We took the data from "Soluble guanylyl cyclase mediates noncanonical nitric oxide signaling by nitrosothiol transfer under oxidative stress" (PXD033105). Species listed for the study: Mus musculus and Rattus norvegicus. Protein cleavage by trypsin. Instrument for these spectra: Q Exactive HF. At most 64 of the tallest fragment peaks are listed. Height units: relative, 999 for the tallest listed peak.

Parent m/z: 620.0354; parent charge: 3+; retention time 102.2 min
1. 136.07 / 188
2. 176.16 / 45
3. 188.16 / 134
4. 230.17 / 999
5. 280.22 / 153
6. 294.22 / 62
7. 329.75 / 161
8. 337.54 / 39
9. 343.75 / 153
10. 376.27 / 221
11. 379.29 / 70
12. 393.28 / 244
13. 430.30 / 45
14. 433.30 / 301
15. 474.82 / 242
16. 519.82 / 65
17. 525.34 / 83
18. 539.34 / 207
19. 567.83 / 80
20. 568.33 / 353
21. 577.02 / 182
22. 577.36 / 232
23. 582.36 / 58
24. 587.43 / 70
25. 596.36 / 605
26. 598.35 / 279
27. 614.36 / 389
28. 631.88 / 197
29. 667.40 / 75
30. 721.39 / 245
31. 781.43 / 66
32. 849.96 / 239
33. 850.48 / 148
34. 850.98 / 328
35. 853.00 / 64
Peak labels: 376.27 = y1 +K[TMT6plex] | 433.30 = y2 +G | 596.36 = y3 +Y | 667.40 = y4 +A | 781.43 = y5 +N | 587.43 = b1 +[TMT6plex]-K[TMT6plex] | 294.22 = b1(2+) | 343.75 = b2(2+) +V | 393.28 = b3(2+) +V | 474.82 = b4(2+) +Y | 539.34 = b5(2+) +E | 631.88 = b7(2+) +NA | 614.36 = precursor-17(3+) | 136.07 = immonium Y | 230.17 = whole tag
First choice: [TMT6plex]-K[TMT6plex]VVYENAYGK[TMT6plex] (near certain, 99%)
Elemental formula: C78[13C]12H143N16[15N]3O22
Mass error: -6.7 ppm
Share of listed intensity explained: 57%
Cleavages seen: 9 of 9
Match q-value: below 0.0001
Source protein: Thioredoxin reductase 1, cytoplasmic (Txnrd1, O89049)
Residues: 124-133
Order not shown by the fragments: none